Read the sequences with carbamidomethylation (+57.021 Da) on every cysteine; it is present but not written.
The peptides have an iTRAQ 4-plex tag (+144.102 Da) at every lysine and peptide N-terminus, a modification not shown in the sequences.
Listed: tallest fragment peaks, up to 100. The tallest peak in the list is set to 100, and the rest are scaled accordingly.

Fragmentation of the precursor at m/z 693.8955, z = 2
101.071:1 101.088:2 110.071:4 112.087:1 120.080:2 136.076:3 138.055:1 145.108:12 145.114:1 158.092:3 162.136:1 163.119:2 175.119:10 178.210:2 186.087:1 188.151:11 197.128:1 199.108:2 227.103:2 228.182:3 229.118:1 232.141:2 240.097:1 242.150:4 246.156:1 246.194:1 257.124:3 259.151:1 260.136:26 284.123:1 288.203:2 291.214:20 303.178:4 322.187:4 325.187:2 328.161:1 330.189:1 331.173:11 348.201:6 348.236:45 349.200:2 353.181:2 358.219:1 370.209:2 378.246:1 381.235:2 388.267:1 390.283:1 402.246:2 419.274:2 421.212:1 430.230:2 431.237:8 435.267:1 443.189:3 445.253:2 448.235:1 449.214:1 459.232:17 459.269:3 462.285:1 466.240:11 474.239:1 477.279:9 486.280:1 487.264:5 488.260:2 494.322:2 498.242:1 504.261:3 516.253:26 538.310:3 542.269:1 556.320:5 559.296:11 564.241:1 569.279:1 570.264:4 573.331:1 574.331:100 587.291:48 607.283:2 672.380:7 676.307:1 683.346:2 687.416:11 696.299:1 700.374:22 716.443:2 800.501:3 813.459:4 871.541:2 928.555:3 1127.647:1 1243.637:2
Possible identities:
  DAQGALIPEGK [0.99]
Molecular formula: C55[13C]6H103N15[15N]2O19 | Calculated mass: 1385.7758 Da | Matched intensity: 77% | Bonds covered: 10 of 10 | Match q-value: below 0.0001 | Observed mass: 1385.776 Da | Order taken from the database: none
Explained peaks: 574.331 is y4, 587.291 is b5, 348.236 is y2, 516.253 is b4, 260.136 is b1, 700.374 is b6, 291.214 is y1, 459.232 is b3, 145.108 is tag ion, 687.416 is y5, 331.173 is b2, 559.296 is a5, 477.279 is y3, 431.237 is a3, 672.380 is a6, 556.320 is y4-H2O, 303.178 is a2, 570.264 is b5-NH3, 813.459 is b7, 242.150 is GAL internal, 459.269 is y3-H2O, 158.092 is QG-CO internal, 257.124 is AQG internal, 800.501 is y6, 928.555 is y8, 488.260 is a4, 232.141 is a1, 683.346 is b6-NH3, 227.103 is PE internal, 370.209 is QGAL internal, 199.108 is PE-CO internal, 871.541 is y7, 186.087 is QG internal, 328.161 is AQGA internal, 1127.647 is y10, 101.071 is imm Q, 284.123 is PEG internal, 498.242 is b4-H2O, 569.279 is b5-H2O

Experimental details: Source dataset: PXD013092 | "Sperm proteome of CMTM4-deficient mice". In terms of species, the sample is from Mus musculus. Recorded for this sample: material: sperm; itraq mix: Cmtm4 knockout and wild type. The proteins were cleaved with trypsin. MS instrument: Q Exactive.